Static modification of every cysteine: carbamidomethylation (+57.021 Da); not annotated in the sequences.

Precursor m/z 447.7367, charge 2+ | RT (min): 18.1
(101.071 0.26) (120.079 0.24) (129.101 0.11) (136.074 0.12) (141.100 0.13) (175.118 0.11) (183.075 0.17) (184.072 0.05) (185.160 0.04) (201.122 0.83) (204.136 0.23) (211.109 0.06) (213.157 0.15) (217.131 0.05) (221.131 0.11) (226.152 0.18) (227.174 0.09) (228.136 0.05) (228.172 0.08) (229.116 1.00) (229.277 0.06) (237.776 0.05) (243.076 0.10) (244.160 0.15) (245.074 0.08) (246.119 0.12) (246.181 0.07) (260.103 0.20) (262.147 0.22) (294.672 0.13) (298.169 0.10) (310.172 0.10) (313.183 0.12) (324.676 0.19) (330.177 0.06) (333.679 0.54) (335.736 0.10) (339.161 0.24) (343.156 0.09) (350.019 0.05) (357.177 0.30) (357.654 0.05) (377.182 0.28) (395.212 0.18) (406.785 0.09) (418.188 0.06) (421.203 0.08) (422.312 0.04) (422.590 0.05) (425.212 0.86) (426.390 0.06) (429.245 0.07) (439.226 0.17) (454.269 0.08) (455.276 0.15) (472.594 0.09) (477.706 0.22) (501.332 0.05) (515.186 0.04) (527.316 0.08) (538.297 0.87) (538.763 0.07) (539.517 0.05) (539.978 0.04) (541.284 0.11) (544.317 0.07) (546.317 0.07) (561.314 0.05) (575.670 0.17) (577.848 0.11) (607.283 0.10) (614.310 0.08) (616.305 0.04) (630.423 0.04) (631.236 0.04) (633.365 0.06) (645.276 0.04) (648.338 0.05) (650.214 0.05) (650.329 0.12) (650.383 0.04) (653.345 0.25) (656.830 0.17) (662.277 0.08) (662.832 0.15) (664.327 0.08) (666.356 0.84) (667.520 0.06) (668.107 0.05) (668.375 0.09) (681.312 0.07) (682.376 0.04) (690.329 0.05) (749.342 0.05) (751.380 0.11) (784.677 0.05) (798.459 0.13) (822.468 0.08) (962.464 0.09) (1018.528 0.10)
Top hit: DLQIYSR
Estimated confidence: very strong
Elemental formula: C39H63N11O13 | Precursor error: -2.0 ppm | Matched intensity: 46% | Bond coverage: 5 of 6 | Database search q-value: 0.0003 | Protein match: Unconventional myosin-Ic (MYO1C, O00159) | Location: 92-98
Explained peaks: 101.07 = immonium Q, 136.07 = immonium Y, 175.12 = y1, 201.12 = a2, 211.11 = b2-H2O, 229.12 = b2, 262.15 = y2, 324.68 = y5-H2O^2, 333.68 = y5^2, 339.16 = b3-H2O, 357.18 = b3, 425.21 = y3, 439.23 = prec-NH3^2, 538.30 = y4, 616.31 = b5-NH3, 648.34 = y5-H2O, 666.36 = y5

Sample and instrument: Sample source (organism): Homo sapiens. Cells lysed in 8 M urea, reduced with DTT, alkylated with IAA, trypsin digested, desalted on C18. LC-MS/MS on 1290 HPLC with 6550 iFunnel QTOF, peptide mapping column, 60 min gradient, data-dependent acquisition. Sample details: strain: HepaRG; material: differentiated HepaRG cells. Digestion was done with trypsin. The measurements were made on 6550 iFunnel Q-TOF LC/MS.